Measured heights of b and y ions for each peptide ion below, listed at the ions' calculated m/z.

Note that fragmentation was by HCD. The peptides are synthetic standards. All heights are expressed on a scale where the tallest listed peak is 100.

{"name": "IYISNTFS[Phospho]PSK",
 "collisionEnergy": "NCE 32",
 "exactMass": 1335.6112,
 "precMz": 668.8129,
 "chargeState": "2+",
 "mz_array": [147.1128, 234.1448, 277.1547, 331.1976, 390.2387, 498.1960, 645.2643, 746.3121, 860.3550, 947.3870, 1060.4711, 1223.5344],
 "intensity_array": [11, 9, 100, 26, 4, 9, 5, 12, 13, 72, 64, 17],
 "ann": ["y1", "y2", "b2", "y3", "b3", "y4", "y5", "y6", "y7", "y8", "y9", "y10"]}

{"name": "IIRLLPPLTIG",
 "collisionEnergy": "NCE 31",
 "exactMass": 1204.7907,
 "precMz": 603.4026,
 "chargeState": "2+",
 "mz_array": [189.1234, 227.1754, 290.1711, 305.2260, 353.7523, 383.2765, 402.2787, 458.8208, 496.3606, 509.3446, 565.8866, 597.3607, 609.4446, 706.4974, 916.6342, 979.6299, 1017.6819],
 "intensity_array": [41, 3, 9, 3, 49, 6, 41, 11, 6, 42, 3, 47, 100, 8, 45, 2, 62],
 "ann": ["y2", "b2", "y3", "b5++", "b6++", "b3", "b7++", "b8++", "b4", "b9++", "b10++", "y6", "b5", "b6", "b8", "y9", "b9"]}

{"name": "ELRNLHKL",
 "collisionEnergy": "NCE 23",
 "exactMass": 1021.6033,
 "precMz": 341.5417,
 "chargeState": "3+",
 "mz_array": [132.1019, 199.1315, 255.6736, 260.1969, 390.7456, 397.2558, 399.2350, 446.2616, 447.2876, 513.2780, 626.3621, 763.4210],
 "intensity_array": [10, 9, 17, 19, 31, 50, 6, 100, 26, 13, 7, 8],
 "ann": ["y1", "y3++", "y4++", "y2", "y6++", "y3", "b3", "b7++", "y7++", "b4", "b5", "b6"]}

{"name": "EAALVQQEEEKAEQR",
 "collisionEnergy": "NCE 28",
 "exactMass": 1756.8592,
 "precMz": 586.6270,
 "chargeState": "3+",
 "mz_array": [201.0870, 272.1241, 303.1775, 385.2082, 432.2201, 445.2223, 503.2572, 509.7436, 573.7729, 631.3522, 637.8022, 687.3364, 743.8784, 760.3948, 779.3970, 814.9156, 889.4374, 1018.4800, 1146.5386, 1274.5972],
 "intensity_array": [8, 9, 7, 3, 3, 2, 6, 4, 16, 4, 56, 100, 25, 4, 29, 3, 4, 6, 6, 2],
 "ann": ["b2", "b3", "y2", "b4", "y3", "y7++", "y4", "y8++", "y9++", "y5", "y10++", "y11++", "y12++", "y6", "y13++", "y14++", "y7", "y8", "y9", "y10"]}

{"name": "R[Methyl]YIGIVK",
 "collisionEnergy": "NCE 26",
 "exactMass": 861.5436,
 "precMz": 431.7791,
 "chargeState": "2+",
 "mz_array": [147.1128, 246.1812, 252.6501, 309.1921, 447.2714, 504.2929, 529.3708, 617.3770, 692.4341, 716.4454],
 "intensity_array": [56, 29, 1, 1, 2, 28, 1, 100, 2, 71],
 "ann": ["y1", "y2", "b4++", "b5++", "b3", "b4", "y5", "b5", "y6", "b6"]}

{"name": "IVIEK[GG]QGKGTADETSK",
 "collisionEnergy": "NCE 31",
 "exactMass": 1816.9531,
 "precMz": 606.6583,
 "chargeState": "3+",
 "mz_array": [147.1128, 213.1598, 234.1448, 326.2438, 335.1925, 464.2351, 497.2460, 561.2753, 579.2620, 650.2991, 682.3442, 746.8655, 751.3469, 803.4076, 808.3683, 852.9418, 936.4633, 993.4847, 1121.5433],
 "intensity_array": [2, 23, 4, 1, 3, 4, 1, 1, 2, 3, 17, 26, 1, 100, 8, 22, 1, 4, 2],
 "ann": ["y1", "b2", "y2", "b3", "y3", "y4", "y10++", "y11++", "y5", "y6", "y12++", "y13++", "y7", "y14++", "y8", "y15++", "y9", "y10", "y11"]}

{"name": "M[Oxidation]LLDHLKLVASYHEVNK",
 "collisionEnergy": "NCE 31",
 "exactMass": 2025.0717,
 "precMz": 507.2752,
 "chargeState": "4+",
 "mz_array": [147.1128, 261.1267, 261.1557, 313.6665, 360.2242, 374.2108, 395.1981, 429.9067, 438.7141, 467.6014, 474.2327, 489.2667, 513.2877, 523.7669, 551.6300, 580.3090, 589.3151, 626.3256, 627.0194, 644.3564, 700.8984, 769.4279, 789.3890, 867.4757, 876.4210, 947.4581, 1046.5265, 1159.6106],
 "intensity_array": [48, 25, 35, 49, 24, 10, 15, 13, 15, 11, 64, 58, 60, 38, 49, 36, 100, 63, 22, 43, 11, 11, 19, 4, 41, 51, 15, 6],
 "ann": ["y1", "b2", "y2", "y5++", "y3", "b3", "y6++", "y11+++", "y7++", "y12+++", "y8++", "y4", "y13+++", "y9++", "y14+++", "y10++", "b15+++", "y5", "y16+++", "y11++", "y12++", "y13++", "y6", "b7", "y7", "y8", "y9", "y10"]}

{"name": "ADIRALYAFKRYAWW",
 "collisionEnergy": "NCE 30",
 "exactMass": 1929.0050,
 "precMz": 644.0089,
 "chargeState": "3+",
 "mz_array": [187.0713, 205.0972, 320.6925, 391.1765, 402.2242, 437.7427, 455.2401, 456.2565, 527.2936, 528.7744, 564.2929, 640.3777, 645.8246, 653.3749, 734.9066, 737.8851, 770.4252, 781.3780, 803.4410, 863.4648, 872.4777, 874.4781, 909.4730, 1021.5466, 1056.5414, 1127.5785],
 "intensity_array": [2, 100, 2, 22, 5, 2, 5, 5, 5, 12, 7, 24, 5, 12, 5, 2, 98, 12, 15, 76, 12, 17, 12, 5, 10, 5],
 "ann": ["b2", "y1", "b6++", "y2", "b7++", "b8++", "y6++", "b4", "b5", "y7++", "y8++", "b6", "y9++", "b11++", "b12++", "y11++", "b13++", "y5", "b7", "b14++", "y13++", "b8", "y6", "b9", "y7", "y8"]}

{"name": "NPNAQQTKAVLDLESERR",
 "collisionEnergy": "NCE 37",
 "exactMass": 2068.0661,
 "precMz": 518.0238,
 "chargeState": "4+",
 "mz_array": [166.1137, 175.1190, 212.1030, 226.1173, 274.1510, 331.2201, 395.2143, 452.7278, 509.2698, 547.2947, 558.8040, 594.3226, 676.3373, 708.8939, 772.9232, 789.4213, 904.4483],
 "intensity_array": [10, 23, 20, 3, 8, 9, 45, 14, 36, 7, 41, 100, 3, 4, 4, 7, 3],
 "ann": ["y2++", "y1", "b2", "y5+++", "y4++", "y2", "y6++", "y7++", "y8++", "y4", "y9++", "y10++", "y5", "y12++", "y13++", "y6", "y7"]}